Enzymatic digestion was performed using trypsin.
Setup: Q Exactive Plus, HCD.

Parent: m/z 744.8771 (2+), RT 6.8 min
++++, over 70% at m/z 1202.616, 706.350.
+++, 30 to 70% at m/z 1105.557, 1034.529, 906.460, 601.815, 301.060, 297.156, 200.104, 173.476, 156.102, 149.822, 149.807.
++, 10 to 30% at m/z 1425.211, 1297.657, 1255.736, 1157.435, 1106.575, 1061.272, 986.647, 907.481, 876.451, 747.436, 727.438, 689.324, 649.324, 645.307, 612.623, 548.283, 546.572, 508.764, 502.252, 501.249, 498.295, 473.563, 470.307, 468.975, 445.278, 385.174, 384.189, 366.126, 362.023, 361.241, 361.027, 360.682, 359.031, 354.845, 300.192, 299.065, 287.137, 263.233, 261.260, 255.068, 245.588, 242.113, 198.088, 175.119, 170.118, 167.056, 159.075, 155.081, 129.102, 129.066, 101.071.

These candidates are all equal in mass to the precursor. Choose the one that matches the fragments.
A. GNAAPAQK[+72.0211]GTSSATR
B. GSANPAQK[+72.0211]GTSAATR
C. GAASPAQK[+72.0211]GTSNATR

C
Count the b and y ions that match: 1 for A, 1 for B and 13 for C.

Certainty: probable, 90%
Annotation: 706.350 y7+, 1202.616 y11+, 906.460 y8+, 601.815 y11++, 1034.529 y9+, 200.104 b3+, 1105.557 y10+, 297.156 internal PAQ, 129.066 b2+, 384.189 b5+, 287.137 b4+, 101.071 a2+, 548.283 y5+, 175.119 y1+, 508.764 y9-H2O++, 689.324 y7-NH3+, 649.324 y6+